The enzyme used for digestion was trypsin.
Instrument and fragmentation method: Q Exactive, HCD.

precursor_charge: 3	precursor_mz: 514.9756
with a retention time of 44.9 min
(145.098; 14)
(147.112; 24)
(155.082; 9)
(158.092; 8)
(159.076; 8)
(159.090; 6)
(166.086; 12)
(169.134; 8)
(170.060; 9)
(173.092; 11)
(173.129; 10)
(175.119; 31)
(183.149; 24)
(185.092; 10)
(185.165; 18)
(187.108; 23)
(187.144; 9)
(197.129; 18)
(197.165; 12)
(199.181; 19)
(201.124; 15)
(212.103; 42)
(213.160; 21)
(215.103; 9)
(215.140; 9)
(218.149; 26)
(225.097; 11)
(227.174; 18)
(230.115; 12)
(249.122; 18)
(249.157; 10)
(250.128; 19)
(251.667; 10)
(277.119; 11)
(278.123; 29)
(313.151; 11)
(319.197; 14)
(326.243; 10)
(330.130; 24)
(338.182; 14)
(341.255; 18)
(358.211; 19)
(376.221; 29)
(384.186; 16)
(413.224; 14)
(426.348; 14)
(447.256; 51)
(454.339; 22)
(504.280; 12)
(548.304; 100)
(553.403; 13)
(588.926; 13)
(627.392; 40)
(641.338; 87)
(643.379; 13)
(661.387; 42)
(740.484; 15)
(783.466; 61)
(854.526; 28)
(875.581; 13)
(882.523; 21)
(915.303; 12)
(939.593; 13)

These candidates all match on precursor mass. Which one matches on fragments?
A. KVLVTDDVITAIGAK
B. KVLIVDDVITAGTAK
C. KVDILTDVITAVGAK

(B)
Ion matches (b and y): 3 for A, 12 for B and 2 for C.

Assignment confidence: 99%
Annotation: y1 147.112, y2-NH3 201.124, int. TAG-H2O 212.103, y2 218.149, int. TAG 230.115, y3 319.197, int. VLI 326.243, int. VDD 330.130, b3 341.255, y4-H2O 358.211, y4 376.221, y5 447.256, b4 454.339, y6 548.304, b5 553.403, y7-H2O 643.379, y7 661.387, b7 783.466, b8 882.523